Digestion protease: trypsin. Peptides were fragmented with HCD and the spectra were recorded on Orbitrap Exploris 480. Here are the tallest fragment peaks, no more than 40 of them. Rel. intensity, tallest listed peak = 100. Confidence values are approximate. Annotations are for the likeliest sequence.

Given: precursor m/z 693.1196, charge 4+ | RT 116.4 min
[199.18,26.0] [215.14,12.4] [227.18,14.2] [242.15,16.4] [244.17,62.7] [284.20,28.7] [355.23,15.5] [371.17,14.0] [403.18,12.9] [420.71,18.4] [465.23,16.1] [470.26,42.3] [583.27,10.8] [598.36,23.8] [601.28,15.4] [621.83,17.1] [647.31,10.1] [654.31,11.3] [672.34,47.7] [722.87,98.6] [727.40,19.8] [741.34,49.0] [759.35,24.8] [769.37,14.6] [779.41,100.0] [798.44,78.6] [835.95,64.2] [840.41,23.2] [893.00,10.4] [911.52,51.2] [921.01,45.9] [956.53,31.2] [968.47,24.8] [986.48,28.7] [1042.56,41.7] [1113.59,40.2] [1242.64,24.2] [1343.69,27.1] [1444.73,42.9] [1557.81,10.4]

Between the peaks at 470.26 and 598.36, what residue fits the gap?
The separation is 128.10, consistent with lysine (K) at residue mass 128.09.

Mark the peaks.
int LL-CO	199.18
int IT	215.14
int LL	227.18
int AGL	242.15
y(2)	244.17
int GLL	284.20
int AGLL	355.23
int TTEA	403.18
y(4)	470.26
b(6)-H2O	583.27
y(5)	598.36
b(6)	601.28
y(11)^2	621.83
b(7)-H2O	654.31
y(12)^2	672.34
y(13)^2	722.87
y(6)	727.40
b(8)-H2O	741.34
b(8)	759.35
y(14)^2	779.41
y(7)	798.44
y(15)^2	835.95
b(9)-H2O	840.41
y(8)	911.52
y(17)^2	921.01
y(18)^2	956.53
b(11)-H2O	968.47
b(11)	986.48
y(9)	1042.56
y(10)	1113.59
y(11)	1242.64
y(12)	1343.69
y(13)	1444.73
y(14)	1557.81

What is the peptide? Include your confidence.
TALEDAASVAGLLITTEAMIAEKPEPK
How sure: near certain, 99%

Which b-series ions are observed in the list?
b6, b8 and b11.

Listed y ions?
y2, y4, y5, y6, y7, y8, y9, y10, y11, y12, y13, y14, y15, y17 and y18.

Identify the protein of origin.
Chaperonin GroEL (groEL1, A1B877), residues 503 to 529.

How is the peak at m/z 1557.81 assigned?
m/z 1557.81 represents y(14), namely the last 14 residues (ITTEAMIAEKPEPK), charge 1+.